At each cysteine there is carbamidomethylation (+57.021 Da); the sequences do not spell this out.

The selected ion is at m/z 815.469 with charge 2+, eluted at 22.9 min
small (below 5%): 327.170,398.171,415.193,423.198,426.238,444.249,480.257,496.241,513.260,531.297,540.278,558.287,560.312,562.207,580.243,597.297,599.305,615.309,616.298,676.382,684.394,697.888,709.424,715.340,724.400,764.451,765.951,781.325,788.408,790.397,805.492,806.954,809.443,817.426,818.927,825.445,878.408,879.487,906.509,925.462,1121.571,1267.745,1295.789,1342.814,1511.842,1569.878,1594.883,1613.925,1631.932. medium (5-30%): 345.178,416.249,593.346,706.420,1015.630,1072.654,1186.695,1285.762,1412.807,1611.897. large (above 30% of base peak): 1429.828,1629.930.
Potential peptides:
- TVSGVNGPLVILD[Dehydrated]HVK - strong
Modifications: dehydration on D13; Chemical formula: C74H124N20O21; Monoisotopic mass: 1628.9250 Da; Intensity explained: 79%; Cleavages seen: 9 of 15; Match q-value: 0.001; Protein match: V-type proton ATPase subunit B, brain isoform (Atp6v1b2, P62814); Protein positions: 49-64; Observed mass: 1628.923 Da; Order not shown by the fragments: T1-V2, S3-G4, P8-L9, D13-K16
Identified fragments: y4 480.257, y5 593.346, y6 706.420, y7 805.492, y9 1015.630, y10 1072.654, y11 1186.695, y12 1285.762, y14 1429.828, b4 345.178, b5 444.249, b6 558.287, b7 615.309, b9 825.445, y12-H2O 1267.745, y14-NH3 1412.807, y15-NH3 1511.842, b4-H2O 327.170, b5-H2O 426.238, b6-H2O 540.278, b7-H2O 597.297, b10-H2O 906.509, a5 416.249, parent-NH3 2+ 806.954, parent 1629.930

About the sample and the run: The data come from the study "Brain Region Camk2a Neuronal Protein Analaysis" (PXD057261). In terms of species, the sample is from Mus musculus. Recorded for this sample: extract: BONCAT-labelled protein enrichment (DBCO beads). The peptides result from digestion with trypsin. Mass spectrometer used: timsTOF Pro.